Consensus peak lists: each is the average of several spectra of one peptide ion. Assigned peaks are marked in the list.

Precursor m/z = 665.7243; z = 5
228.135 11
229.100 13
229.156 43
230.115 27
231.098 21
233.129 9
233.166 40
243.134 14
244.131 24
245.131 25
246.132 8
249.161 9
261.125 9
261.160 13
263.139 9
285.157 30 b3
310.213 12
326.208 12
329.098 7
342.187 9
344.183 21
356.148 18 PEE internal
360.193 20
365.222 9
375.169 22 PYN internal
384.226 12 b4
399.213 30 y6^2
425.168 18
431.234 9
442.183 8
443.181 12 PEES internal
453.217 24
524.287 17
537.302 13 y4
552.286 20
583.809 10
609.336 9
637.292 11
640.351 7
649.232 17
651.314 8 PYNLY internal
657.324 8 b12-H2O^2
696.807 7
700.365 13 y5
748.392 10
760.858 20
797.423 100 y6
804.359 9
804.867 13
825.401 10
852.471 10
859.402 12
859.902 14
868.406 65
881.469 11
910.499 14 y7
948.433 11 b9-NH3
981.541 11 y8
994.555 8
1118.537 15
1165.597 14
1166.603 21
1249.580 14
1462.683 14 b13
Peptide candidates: {"NVAVFDTAFHQTMPEESYLYALPYNLYK": "90%"}
Chemical formula: C156H222N34O45S
Monoisotopic mass: 3323.5849 Da
Intensity explained: 29%
From protein: Acetate kinase (ackA, P0A6A3)
Protein positions: 145-172
Taxon: Escherichia coli

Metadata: The sample was taken from Escherichia coli. Ions fragmented via HCD.